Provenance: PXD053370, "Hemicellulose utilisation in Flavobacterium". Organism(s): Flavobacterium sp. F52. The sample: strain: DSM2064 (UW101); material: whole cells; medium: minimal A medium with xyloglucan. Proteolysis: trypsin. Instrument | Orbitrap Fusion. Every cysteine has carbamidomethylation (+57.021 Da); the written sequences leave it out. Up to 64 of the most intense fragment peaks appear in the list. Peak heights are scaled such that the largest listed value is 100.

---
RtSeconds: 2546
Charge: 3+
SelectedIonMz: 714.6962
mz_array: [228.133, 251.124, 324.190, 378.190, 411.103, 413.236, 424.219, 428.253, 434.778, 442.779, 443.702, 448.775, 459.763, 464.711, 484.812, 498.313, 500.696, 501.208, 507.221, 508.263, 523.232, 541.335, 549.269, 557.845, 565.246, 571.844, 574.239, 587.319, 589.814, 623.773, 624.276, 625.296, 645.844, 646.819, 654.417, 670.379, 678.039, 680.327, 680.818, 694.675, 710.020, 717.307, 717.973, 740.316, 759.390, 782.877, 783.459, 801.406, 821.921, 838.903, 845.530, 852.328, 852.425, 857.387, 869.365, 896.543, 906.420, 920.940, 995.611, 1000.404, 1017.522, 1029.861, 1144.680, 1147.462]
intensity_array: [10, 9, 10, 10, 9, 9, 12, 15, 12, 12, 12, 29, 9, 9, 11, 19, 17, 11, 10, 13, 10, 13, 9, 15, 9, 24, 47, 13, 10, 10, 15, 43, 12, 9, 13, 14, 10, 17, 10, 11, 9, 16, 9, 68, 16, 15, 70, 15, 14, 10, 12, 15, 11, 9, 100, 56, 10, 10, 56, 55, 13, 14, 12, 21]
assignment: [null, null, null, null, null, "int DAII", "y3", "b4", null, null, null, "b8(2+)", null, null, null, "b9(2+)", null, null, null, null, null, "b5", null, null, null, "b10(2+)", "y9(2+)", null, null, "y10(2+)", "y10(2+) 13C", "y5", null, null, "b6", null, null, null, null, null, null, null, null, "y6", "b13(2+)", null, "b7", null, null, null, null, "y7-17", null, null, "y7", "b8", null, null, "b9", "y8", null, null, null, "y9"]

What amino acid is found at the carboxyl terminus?
Lysine, K.

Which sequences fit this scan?
IKDAIIELVFMEDSNNYK
ID confidence: 99%
Other possibilities: none

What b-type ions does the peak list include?
b4, b5, b6, b7, b8, b9, b10 and b13.

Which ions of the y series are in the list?
y3, y5, y6, y7, y8, y9 and y10.

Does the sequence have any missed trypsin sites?
Yes: after K2 (1 in all).